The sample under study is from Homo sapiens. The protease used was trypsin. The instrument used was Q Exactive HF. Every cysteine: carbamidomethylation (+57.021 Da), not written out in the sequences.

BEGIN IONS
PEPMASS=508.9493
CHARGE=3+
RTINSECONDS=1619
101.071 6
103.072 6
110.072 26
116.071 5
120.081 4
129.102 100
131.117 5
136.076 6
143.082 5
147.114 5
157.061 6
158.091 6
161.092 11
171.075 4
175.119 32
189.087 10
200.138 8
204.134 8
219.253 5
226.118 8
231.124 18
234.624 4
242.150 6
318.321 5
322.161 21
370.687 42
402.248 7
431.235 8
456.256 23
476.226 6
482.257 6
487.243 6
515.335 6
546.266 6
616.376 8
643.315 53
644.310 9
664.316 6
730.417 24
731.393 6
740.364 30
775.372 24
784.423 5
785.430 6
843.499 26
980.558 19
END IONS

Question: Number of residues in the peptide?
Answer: A total of 13 residues.

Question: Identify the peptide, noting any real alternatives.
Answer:
#1 TSNNKHLNTINIR 90%

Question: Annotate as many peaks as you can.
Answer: 110.072 -> imm(H); 158.091 -> y1-NH3; 161.092 -> a2; 171.075 -> b2-H2O; 175.119 -> y1; 189.087 -> b2; 402.248 -> y3; 515.335 -> y4; 616.376 -> y5; 664.316 -> b6-H2O; 730.417 -> y6; 843.499 -> y7; 980.558 -> y8

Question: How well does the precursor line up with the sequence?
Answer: The m/z should be 508.9462 in theory, so the error is +6.0 ppm.

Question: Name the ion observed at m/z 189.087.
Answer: m/z 189.087 = b2; the first 2 residues (TS), charge 1+.